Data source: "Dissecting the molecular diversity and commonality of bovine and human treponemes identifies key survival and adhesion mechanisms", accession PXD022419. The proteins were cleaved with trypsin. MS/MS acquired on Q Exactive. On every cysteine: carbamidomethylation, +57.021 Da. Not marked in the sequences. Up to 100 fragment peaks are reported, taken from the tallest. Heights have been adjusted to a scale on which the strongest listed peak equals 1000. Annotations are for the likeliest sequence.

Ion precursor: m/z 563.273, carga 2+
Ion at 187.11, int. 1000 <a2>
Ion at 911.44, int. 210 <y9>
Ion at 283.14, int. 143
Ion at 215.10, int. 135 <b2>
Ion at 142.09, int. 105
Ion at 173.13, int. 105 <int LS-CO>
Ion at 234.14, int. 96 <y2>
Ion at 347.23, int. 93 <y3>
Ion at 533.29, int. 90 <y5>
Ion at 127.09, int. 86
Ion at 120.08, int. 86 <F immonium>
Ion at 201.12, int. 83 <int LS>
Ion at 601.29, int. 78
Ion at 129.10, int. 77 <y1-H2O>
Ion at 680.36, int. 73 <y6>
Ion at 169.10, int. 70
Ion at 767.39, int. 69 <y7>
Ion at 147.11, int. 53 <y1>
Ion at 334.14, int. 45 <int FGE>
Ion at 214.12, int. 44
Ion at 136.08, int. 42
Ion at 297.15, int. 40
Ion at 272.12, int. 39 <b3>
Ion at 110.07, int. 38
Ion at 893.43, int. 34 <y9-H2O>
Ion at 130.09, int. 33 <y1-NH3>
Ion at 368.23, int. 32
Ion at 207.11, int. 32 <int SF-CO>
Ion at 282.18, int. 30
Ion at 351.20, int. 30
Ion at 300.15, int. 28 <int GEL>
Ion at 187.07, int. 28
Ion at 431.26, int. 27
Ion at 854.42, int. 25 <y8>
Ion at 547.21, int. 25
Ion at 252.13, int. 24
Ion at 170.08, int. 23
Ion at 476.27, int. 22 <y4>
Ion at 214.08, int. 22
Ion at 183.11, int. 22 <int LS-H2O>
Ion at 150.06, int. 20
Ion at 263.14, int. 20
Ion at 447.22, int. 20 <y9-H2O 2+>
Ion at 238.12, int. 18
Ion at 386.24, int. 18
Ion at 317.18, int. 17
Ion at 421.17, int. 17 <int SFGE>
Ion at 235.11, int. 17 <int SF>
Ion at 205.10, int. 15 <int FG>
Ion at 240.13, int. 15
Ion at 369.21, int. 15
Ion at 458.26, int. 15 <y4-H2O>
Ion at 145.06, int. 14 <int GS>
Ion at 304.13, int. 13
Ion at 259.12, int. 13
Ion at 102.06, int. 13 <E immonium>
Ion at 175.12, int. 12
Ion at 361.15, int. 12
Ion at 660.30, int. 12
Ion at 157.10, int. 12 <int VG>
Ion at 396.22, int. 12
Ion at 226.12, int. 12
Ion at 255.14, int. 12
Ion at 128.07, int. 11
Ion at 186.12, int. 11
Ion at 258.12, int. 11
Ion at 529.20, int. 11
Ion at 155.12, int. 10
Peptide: DVGSSFGELSK
Confidence: 99%
Close rivals: nothing close
Modified residues: none
Monoisotopic mass: 1124.5350 Da
Share of listed intensity explained: 69%
Backbone bonds with an ion: 9 of 10
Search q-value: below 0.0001
Stretches of unproven order: D1-V2